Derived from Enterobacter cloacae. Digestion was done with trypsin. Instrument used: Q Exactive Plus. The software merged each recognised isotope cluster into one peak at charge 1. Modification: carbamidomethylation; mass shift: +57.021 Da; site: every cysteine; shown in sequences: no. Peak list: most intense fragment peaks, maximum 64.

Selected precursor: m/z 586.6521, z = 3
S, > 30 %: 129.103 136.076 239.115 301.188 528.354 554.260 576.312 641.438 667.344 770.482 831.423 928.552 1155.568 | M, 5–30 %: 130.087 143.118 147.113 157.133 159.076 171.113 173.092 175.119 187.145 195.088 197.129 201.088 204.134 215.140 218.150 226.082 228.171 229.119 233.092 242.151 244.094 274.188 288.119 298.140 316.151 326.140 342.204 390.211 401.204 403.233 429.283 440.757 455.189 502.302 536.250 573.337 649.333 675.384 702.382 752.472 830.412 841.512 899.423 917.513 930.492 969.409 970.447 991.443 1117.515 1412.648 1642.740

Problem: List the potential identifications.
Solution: THSEVLYSAEIVKPGK (confident, 99%)

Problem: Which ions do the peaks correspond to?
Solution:
| m/z | ion |
|---|---|
| 129.103 | y1-H2O |
| 130.087 | y1-NH3 |
| 136.076 | Y immonium |
| 147.113 | y1 |
| 159.076 | internal SA |
| 173.092 | internal AE-CO |
| 201.088 | internal AE |
| 204.134 | y2 |
| 228.171 | internal VK |
| 229.119 | internal EV |
| 239.115 | b2 |
| 288.119 | internal SAE |
| 298.140 | internal SEV-H2O |
| 301.188 | y3 |
| 316.151 | internal SEV |
| 342.204 | internal EVL |
| 401.204 | internal SAEI |
| 429.283 | y4 |
| 455.189 | b4 |
| 528.354 | y5 |
| 536.250 | b5-H2O |
| 554.260 | b5 |
| 641.438 | y6 |
| 649.333 | b6-H2O |
| 667.344 | b6 |
| 752.472 | y7-H2O |
| 770.482 | y7 |
| 830.412 | b7 |
| 841.512 | y8 |
| 899.423 | b8-H2O |
| 928.552 | y9 |
| 1117.515 | b10 |

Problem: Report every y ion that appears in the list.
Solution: y1, y2, y3, y4, y5, y6, y7, y8 and y9.